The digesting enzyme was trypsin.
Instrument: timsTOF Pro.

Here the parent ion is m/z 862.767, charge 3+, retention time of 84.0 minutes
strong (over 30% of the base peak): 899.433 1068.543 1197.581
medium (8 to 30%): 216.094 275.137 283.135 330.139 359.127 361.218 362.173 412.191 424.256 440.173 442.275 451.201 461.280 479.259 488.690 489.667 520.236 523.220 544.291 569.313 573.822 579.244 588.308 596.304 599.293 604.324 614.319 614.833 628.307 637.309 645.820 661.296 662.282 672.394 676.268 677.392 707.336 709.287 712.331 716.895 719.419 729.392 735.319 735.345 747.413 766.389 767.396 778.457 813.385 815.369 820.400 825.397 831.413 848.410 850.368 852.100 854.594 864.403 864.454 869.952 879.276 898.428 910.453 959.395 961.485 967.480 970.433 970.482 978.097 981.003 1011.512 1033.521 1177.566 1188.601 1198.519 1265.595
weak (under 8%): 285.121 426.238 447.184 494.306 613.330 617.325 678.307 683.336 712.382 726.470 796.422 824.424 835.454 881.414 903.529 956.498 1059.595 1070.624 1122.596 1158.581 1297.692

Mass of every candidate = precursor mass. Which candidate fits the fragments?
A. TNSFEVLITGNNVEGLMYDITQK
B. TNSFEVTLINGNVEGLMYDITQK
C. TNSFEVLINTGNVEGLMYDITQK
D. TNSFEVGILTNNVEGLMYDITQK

Best fit: D

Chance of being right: 0.99
Peak assignments: [(216.094, "b2"), (275.137, "a3"), (285.121, "b3-H2O"), (330.139, "int. TNN"), (523.220, "int. LMYD"), (579.244, "b5"), (599.293, "y10 2+"), (604.324, "y5"), (678.307, "b6"), (707.336, "a7"), (735.319, "b7"), (767.396, "y6"), (813.385, "y14 2+"), (848.410, "b8"), (869.952, "y15 2+"), (881.414, "y7-NH3"), (898.428, "y7"), (961.485, "b9"), (1011.512, "y8"), (1068.543, "y9"), (1158.581, "b11-H2O"), (1177.566, "y21-NH3 2+"), (1197.581, "y10")]